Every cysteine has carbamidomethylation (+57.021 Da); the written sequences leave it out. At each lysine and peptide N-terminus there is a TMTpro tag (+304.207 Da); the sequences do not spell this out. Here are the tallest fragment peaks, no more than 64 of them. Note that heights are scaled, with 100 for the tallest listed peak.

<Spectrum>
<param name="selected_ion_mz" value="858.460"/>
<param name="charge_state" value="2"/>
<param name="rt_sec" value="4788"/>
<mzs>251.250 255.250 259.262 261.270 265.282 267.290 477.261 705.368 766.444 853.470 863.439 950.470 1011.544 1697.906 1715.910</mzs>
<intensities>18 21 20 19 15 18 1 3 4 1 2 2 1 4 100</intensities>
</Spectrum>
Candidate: GDLDASSPSMK, high, 90%
Modifications: only the fixed ones | Elemental formula: C60[13C]14H124N14[15N]4O25S | Calculated monoisotopic mass: 1714.9057 Da | Explained intensity: 50% | Backbone bonds with an ion: 4 of 10 | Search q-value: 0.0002 | Observed mass: 1714.905 Da | Order not shown by the fragments: G1-D2, L3-D4, A5-S6, P8-K11
Peak labels: {"766.444": "y4", "853.470": "y5 +S", "1011.544": "y7 +AS", "477.261": "b2 +GD", "705.368": "b4 +LD", "863.439": "b6 +AS", "950.470": "b7 +S", "1715.910": "precursor"}

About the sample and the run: The sample is from Cricetulus griseus. Sample conditions: run type: fraction series; strain: CHO-K1 GS; material: cells; extract: tryptic peptides, high pH reversed-phase fraction; fraction: fraction 2. The proteins had been digested by trypsin. The instrument in this experiment was timsTOF Pro.